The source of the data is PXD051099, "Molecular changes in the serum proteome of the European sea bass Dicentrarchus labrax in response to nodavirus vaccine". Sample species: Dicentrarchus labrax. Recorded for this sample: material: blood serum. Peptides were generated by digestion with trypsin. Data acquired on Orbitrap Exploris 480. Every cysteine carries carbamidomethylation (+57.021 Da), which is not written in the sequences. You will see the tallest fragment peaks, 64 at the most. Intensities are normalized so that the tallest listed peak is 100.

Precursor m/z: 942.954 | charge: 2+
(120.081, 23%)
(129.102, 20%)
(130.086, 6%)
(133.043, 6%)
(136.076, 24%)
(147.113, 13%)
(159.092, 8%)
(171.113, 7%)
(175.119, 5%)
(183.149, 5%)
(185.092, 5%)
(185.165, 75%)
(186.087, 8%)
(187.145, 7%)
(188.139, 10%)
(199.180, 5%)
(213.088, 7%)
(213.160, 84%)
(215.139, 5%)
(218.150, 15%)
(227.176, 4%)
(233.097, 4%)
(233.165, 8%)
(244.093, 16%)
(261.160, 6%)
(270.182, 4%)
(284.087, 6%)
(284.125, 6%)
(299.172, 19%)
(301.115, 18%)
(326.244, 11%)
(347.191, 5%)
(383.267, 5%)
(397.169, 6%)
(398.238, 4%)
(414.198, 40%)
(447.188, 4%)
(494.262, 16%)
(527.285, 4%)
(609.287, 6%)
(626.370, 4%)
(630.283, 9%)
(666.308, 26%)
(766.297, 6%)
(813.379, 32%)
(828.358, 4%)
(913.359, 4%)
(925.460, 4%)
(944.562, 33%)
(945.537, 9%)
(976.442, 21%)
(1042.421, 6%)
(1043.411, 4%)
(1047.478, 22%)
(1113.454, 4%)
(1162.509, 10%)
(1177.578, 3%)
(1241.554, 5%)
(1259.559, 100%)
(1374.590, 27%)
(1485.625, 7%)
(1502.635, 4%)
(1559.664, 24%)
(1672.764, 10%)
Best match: VILGQDPDAYFGDFEAK [very high]
Monoisotopic mass: 1883.8941 Da | Backbone bonds with an ion: 15 of 16 | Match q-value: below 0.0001 | Species: Dicentrarchus labrax | Observed mass: 1883.893 Da | Residues the ladder does not order: V1-I2
Peak assignments: {"y1": 147.113, "y2": 218.150, "y3": 347.191, "y4": 494.262, "y5": 609.287, "y6": 666.308, "y7": 813.379, "y8": 976.442, "y9": 1047.478, "y10": 1162.509, "y11": 1259.559, "y11²⁺": 630.283, "y12": 1374.590, "y13": 1502.635, "y14": 1559.664, "y15": 1672.764, "b2": 213.160, "b3": 326.244, "b4": 383.267, "y1-H2O": 129.102, "y1-NH3": 130.086, "y11-H2O": 1241.554, "y13-NH3": 1485.625, "y15-NH3²⁺": 828.358, "a2": 185.165, "LG internal": 171.113, "DP-CO internal": 185.092, "GQ internal": 186.087, "IL-CO internal": 199.180, "DP internal": 213.088, "IL internal": 227.176, "QD internal": 244.093, "PDA internal": 284.125, "LGQ internal": 299.172, "GQD internal": 301.115, "LGQD internal": 414.198, "PDAY internal": 447.188, "imm. F": 120.081, "imm. Y": 136.076}